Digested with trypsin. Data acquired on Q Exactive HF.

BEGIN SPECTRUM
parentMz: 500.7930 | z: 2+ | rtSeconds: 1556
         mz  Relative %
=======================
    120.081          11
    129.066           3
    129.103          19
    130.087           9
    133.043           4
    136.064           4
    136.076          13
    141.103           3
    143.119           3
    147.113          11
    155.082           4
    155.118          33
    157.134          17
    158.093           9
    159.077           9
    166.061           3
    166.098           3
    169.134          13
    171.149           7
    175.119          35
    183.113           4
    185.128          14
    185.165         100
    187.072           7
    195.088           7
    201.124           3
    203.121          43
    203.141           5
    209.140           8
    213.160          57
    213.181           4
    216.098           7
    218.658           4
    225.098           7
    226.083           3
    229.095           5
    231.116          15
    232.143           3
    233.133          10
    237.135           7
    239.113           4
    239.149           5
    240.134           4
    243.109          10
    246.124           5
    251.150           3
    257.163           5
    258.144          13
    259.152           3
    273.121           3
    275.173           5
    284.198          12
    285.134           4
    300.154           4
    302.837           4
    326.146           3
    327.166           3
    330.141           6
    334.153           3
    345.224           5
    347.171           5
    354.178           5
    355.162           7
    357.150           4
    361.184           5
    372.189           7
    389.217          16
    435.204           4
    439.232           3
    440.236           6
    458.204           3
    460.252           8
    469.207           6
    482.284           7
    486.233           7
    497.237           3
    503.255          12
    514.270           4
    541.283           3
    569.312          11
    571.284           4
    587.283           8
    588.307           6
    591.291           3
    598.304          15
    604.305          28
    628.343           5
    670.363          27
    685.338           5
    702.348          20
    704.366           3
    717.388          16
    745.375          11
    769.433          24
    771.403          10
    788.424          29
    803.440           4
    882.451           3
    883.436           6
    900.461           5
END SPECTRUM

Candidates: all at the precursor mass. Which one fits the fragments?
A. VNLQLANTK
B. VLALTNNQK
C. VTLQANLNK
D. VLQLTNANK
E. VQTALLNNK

VLALTNNQK (B).

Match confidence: 0.99
Annotated peaks: a2 = 185.165 | b2 = 213.160 | y7 = 788.424 | y5 = 604.305 | y1-H2O = 129.103 | y6 = 717.388 | y3 = 389.217 | y2-NH3 = 258.144 | b3 = 284.198 | y4 = 503.255 | y1 = 147.113 | y7-NH3 = 771.403 | y1-NH3 = 130.087 | y5-NH3 = 587.283 | y3-NH3 = 372.189 | y4-NH3 = 486.233 | TNN internal = 330.141 | y2-H2O = 257.163 | y2 = 275.173 | NNQ internal = 357.150